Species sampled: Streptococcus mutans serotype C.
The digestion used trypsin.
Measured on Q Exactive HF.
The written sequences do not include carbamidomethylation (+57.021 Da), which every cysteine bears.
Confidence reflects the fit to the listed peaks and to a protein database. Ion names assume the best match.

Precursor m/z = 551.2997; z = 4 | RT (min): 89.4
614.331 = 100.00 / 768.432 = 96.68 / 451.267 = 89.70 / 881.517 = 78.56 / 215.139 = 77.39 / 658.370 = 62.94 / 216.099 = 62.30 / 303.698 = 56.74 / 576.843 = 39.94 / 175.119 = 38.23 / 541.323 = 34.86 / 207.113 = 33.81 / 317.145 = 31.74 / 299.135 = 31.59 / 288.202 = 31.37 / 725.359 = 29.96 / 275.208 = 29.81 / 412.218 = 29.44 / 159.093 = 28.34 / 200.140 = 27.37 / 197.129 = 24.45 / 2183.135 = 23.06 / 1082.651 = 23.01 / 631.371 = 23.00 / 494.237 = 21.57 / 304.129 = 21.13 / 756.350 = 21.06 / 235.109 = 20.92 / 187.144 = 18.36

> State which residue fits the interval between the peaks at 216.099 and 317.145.
The separation is 101.046, consistent with threonine (T) at residue mass 101.048.

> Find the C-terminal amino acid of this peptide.
That is lysine (K).

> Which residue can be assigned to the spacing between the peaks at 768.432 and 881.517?
Spacing 113.085 -> leucine or isoleucine (L/I), residue mass 113.084.

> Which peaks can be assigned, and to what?
internal TI-CO = 187.14 | internal TI-H2O = 197.13 | internal YA-CO = 207.11 | internal TI = 215.14 | b2 = 216.10 | internal YA = 235.11 | y2 = 275.21 | b3-H2O = 299.14 | b3 = 317.15 | b4-H2O = 412.22 | internal SIIH = 451.27 | internal HQVE = 494.24 | y9++ = 541.32 | y10++ = 576.84 | y5 = 631.37 | y11++ = 658.37 | b7-H2O = 756.35 | y6 = 768.43 | y7 = 881.52

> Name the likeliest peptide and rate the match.
TNTITENIYASIIHQVEKK
Confidence: 0.99
Next best: nothing close

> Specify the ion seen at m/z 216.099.
The ion at m/z 216.099 is b2, corresponding to the first 2 residues (TN), charge 1+.

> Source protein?
DNA protection during starvation protein (dps, Q9KWH3), residues 2 to 20 (shared; other genes: 1).

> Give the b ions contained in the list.
b2 and b3.

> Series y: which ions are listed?
y2, y5, y6, y7, y9, y10 and y11.